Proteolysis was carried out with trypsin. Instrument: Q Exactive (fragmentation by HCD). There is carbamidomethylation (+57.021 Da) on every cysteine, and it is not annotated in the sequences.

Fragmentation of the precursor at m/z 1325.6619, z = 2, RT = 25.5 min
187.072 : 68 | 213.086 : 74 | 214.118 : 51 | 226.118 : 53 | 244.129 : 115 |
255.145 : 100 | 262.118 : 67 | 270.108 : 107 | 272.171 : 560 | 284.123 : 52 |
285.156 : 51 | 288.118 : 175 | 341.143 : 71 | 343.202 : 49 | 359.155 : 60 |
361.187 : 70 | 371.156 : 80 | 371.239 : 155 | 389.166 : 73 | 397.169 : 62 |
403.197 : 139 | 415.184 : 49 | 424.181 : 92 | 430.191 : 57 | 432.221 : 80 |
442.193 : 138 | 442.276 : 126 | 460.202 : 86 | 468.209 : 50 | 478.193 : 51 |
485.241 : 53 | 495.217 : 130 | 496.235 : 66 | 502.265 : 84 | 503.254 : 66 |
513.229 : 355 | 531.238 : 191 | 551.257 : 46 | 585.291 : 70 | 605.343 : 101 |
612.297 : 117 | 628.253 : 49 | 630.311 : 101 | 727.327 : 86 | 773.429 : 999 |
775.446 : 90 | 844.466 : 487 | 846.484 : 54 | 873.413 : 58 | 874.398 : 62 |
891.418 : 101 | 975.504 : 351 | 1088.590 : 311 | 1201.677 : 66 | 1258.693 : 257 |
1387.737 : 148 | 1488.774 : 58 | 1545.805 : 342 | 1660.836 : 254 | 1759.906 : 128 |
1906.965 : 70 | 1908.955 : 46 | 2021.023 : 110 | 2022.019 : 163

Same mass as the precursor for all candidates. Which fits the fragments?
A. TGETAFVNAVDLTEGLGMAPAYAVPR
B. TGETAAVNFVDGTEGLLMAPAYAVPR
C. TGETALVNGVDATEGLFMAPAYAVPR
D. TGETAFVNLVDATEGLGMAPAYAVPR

B
How many b and y ions does each candidate match? 14 for A, 23 for B, 10 for C and 10 for D.

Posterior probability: 0.99
Peak identities:
187.072,internal GE
214.118,internal VN
226.118,internal TAA-H2O
244.129,internal TAA
255.145,y2-NH3
262.118,internal NF
270.108,b3-H2O
272.171,y2
285.156,internal AVN
288.118,b3
359.155,internal GETA
361.187,internal VNF
371.156,b4-H2O
371.239,y3
389.166,b4
403.197,internal APAY
432.221,internal AVNF
442.193,b5-H2O
442.276,y4
460.202,b5
502.265,internal PAYAV
513.229,b6-H2O
531.238,b6
605.343,y5
612.297,b7-H2O
630.311,b7
727.327,b8-NH3
773.429,y7
844.466,y8
873.413,b9-H2O
874.398,b9-NH3
891.418,b9
975.504,y9
1088.590,y10
1201.677,y11
1258.693,y12
1387.737,y13
1488.774,y14
1545.805,y15
1660.836,y16
1759.906,y17
1906.965,y18
2021.023,y19
2022.019,y19 isotope